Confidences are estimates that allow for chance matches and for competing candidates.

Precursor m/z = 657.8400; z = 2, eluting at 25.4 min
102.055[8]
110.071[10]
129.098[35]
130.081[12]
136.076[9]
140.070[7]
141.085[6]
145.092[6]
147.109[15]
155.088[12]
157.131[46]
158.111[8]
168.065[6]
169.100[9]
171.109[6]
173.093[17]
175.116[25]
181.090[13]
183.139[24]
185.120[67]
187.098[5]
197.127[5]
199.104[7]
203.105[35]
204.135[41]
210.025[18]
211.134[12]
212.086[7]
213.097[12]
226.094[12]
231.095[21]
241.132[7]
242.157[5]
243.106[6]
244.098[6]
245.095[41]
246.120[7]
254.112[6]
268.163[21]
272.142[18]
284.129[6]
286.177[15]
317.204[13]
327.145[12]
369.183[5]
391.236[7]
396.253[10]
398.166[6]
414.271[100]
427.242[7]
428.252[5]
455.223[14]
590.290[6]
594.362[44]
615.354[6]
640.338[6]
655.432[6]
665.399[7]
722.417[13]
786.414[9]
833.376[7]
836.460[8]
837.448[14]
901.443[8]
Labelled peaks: 204.135 = y2, 414.271 = y4, 786.414 = y8, 286.177 = b3, 594.362 = y6-CH4SO, 665.399 = y7-CH4SO, 722.417 = y8-CH4SO, 836.460 = y9-CH4SO, 268.163 = b3-H2O, 157.131 = a2, 102.055 = imm. E
Match: IATENGAPM(+15.99)PLGK
Probability correct: 0.90
Formula: C56H95N15O19S
Calculated monoisotopic mass: 1313.6649 Da
Matched intensity: 32%
Backbone bonds with an ion: 4 of 12
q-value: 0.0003
Residues whose order the peaks leave open: I1-T3, E4-N5, G6-M9, P10-L11, G12-K13

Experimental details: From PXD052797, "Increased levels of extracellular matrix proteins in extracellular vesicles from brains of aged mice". The sample analysed here came from Mus musculus. Recorded for this sample: strain: C57BL/6J; material: brain extracellular vesicles. Digestion: trypsin. Instrument used: Q Exactive HF.